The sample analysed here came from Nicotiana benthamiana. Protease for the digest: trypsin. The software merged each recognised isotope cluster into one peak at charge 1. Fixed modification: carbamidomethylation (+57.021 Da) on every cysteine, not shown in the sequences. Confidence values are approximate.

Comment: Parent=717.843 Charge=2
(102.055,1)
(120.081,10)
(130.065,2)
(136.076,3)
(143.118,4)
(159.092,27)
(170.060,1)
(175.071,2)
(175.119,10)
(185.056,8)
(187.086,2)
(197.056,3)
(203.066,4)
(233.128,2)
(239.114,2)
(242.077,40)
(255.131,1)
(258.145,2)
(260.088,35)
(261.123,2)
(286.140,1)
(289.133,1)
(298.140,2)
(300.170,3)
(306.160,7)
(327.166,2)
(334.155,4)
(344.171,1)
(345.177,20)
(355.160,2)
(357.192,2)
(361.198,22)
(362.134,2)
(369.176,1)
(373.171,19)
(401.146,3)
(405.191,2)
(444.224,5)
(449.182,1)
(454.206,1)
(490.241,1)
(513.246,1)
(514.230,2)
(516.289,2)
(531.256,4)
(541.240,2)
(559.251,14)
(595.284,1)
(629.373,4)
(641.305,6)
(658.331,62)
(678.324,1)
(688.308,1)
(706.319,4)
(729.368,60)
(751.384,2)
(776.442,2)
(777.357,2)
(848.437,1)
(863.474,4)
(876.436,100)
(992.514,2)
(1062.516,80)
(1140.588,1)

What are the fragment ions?
175.119 = y(1) +R; 361.198 = y(2) +W; 490.241 = y(3) +E; 658.331 = y(5) +PA; 729.368 = y(6) +A; 876.436 = y(7) +F; 1062.516 = y(8) +W; 203.066 = b(2) +DS; 260.088 = b(3) +G; 373.171 = b(4) +L; 559.251 = b(5) +W; 706.319 = b(6) +F; 777.357 = b(7) +A; 344.171 = y(2)-NH3; 641.305 = y(5)-NH3; 185.056 = b(2)-H2O; 242.077 = b(3)-H2O; 355.160 = b(4)-H2O; 541.240 = b(5)-H2O; 688.308 = b(6)-H2O; 175.071 = a(2); 345.177 = a(4); 531.256 = a(5); 678.324 = a(6); 258.145 = int(SGL); 298.140 = int(PAE); 300.170 = int(LW); 306.160 = int(WF-CO); 334.155 = int(WF); 357.192 = int(GLW); 369.176 = int(APAE); 405.191 = int(WFA); 444.224 = int(SGLW); 102.055 = Imm-E; 120.081 = Imm-F; 159.092 = Imm-W

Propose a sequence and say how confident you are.
DSGLWFAPAEWR (0.99)

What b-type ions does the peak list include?
b2, b3, b4, b5, b6 and b7.